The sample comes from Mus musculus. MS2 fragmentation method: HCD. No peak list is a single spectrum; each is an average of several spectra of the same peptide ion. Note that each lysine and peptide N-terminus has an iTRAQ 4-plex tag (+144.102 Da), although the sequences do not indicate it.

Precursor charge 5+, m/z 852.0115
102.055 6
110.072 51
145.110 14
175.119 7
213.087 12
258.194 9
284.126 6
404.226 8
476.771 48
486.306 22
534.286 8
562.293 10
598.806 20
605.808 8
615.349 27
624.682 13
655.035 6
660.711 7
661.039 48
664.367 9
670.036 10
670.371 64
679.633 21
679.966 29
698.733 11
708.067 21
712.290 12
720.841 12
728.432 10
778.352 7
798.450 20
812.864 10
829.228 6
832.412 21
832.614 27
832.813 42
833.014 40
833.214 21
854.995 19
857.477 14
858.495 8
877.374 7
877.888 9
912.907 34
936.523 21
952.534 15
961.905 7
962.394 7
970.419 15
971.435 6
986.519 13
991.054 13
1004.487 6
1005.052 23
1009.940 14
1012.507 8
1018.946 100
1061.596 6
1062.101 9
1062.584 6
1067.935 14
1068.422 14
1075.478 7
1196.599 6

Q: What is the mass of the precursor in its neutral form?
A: Multiplying (m/z − 1.00728) by 5 gives a neutral mass of 4255.021 Da.

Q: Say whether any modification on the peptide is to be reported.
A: Modified: yes (phosphorylation on S20).

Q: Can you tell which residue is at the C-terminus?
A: Arginine (R).

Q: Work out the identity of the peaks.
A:
m/z 175.12: y1 +R
m/z 404.23: y3 +QT
m/z 952.53: y6 +FKE
m/z 476.77: y6 2+
m/z 534.29: y7 2+ +D
m/z 1196.60: y8 +E
m/z 598.81: y8 2+
m/z 720.84: y10 2+ +ED
m/z 778.35: y11 2+ +D
m/z 1067.94: y16 2+
m/z 712.29: y16 3+
m/z 258.19: b1 +I
m/z 486.31: b3 +LD
m/z 615.35: b4 +E
m/z 728.43: b5 +I
m/z 857.48: b6 +E
m/z 986.52: b7 +E
m/z 562.29: b8 2+ +H
m/z 605.81: b9 2+ +S
m/z 798.45: b11 2+ +IK
m/z 855.00: b12 2+ +I
m/z 936.52: b13 2+ +Y
m/z 624.68: b13 3+
m/z 1005.05: b14 2+ +H
m/z 670.37: b14 3+
m/z 1061.60: b15 2+ +L
m/z 708.07: b15 3+
m/z 812.86: y12-H3PO4 2+
m/z 912.91: y14-H3PO4 2+
m/z 970.42: y15-H3PO4 2+
m/z 1018.95: y16-H3PO4 2+
m/z 1075.48: y17-H3PO4 2+
m/z 832.41: prec-H3PO4 5+
m/z 213.09: internal PD
m/z 284.13: internal PDA
m/z 102.06: Imm-E
m/z 110.07: Imm-H
m/z 145.11: cleaved tag
m/z 832.61: prec-H3PO4 5+ isotope
m/z 832.81: prec-H3PO4 5+ 2nd isotope
m/z 833.01: prec-H3PO4 5+ 3rd isotope
m/z 858.50: b6 isotope
m/z 1062.10: b15 2+ isotope
m/z 1068.42: y16 2+ isotope

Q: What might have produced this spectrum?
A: ILDEIEEHSIKIYHLPDAES[Phospho]DEDEDFKEQTR
Match confidence: 99%
Also possible: none in contention

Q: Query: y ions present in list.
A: y1, y3, y6, y7, y8, y10, y11 and y16.

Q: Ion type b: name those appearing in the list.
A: b1, b3, b4, b5, b6, b7, b8, b9, b11, b12, b13, b14 and b15.

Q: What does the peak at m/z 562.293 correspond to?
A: m/z 562.293 = b8 2+; the first 8 residues (ILDEIEEH), charge 2+.

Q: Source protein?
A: Septin-2 (Septin2, P42208), residues 199 to 229.